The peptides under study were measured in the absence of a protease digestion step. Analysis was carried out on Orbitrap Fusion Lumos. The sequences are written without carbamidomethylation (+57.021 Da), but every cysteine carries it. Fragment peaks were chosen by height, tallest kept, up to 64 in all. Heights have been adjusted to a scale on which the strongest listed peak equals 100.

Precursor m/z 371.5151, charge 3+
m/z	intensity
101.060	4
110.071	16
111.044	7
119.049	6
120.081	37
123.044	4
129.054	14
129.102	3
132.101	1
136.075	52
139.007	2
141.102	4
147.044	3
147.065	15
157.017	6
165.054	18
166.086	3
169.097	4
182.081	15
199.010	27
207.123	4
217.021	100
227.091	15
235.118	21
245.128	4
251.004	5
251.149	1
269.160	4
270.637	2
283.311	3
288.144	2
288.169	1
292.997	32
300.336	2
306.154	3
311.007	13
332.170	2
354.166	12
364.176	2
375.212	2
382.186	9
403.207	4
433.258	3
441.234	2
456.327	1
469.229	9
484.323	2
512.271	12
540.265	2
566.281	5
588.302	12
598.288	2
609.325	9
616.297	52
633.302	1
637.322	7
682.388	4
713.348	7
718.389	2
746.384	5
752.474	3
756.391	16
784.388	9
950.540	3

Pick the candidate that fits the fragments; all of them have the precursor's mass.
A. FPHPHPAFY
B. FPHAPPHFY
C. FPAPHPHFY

FPHPHPAFY, option A. Count of matched b and y ions: 6 for A, 4 for B and 3 for C.

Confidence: 99%
Matched peaks: 182.081 is y1+; 245.128 is b2+; 382.186 is b3+; 616.297 is b5+; 713.348 is b6+; 784.388 is b7+; 364.176 is b3-H2O+; 598.288 is b5-H2O+; 588.302 is a5+; 756.391 is a7+; 306.154 is HPA internal; 332.170 is PHP internal; 403.207 is PHPA internal; 469.229 is PHPH internal; 566.281 is PHPHP internal; 637.322 is PHPHPA internal; 110.071 is imm(H); 120.081 is imm(F); 136.075 is imm(Y)